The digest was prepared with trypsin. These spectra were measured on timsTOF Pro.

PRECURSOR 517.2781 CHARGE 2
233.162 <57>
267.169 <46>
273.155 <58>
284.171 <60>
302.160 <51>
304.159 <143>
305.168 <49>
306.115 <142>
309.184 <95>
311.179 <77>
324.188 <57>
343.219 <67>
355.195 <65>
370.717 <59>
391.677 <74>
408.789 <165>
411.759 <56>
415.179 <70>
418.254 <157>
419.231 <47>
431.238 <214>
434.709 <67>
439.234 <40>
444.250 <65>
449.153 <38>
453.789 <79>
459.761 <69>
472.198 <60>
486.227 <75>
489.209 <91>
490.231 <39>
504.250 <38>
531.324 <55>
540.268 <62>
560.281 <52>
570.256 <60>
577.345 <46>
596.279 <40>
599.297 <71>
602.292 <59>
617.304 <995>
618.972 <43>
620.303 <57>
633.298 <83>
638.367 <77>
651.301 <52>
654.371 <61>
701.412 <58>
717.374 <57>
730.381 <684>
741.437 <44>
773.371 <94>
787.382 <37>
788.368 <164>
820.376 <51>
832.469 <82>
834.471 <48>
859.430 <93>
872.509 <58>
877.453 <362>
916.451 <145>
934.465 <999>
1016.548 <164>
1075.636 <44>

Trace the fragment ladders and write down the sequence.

From precursor m/z 517.2781 and charge 2+, the neutral mass comes to 1032.542 Da.

y series | from C-terminus | start H2O + H+ (19.018):
y2 284.171: +265.153 = a gap (could be H + K, in either order)
y3 431.238: +147.067 = F
y4 560.281: +129.043 = E
y5 617.304: +57.023 = G
y6 730.381: +113.077 = L/I
y7 877.453: +147.072 = F
y8 934.465: +57.012 = G
Step from the last y ion to MH+: 99.08 = V

Putting the steps together: VGFLGEF<gap 265.153>. This is not a full sequence. L = Leu or Ile.

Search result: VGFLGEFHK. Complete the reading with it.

265.153: HK, 265.154 by calculation
Whole peptide: calculated 1032.539 Da, measured 1032.542.

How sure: 0.99
Fragment annotation: 284.17 is y2; 431.24 is y3; 560.28 is y4; 617.30 is y5; 730.38 is y6; 877.45 is y7; 439.23 is y7(2+); 934.47 is y8; 599.30 is y5-H2O; 859.43 is y7-H2O; 916.45 is y8-H2O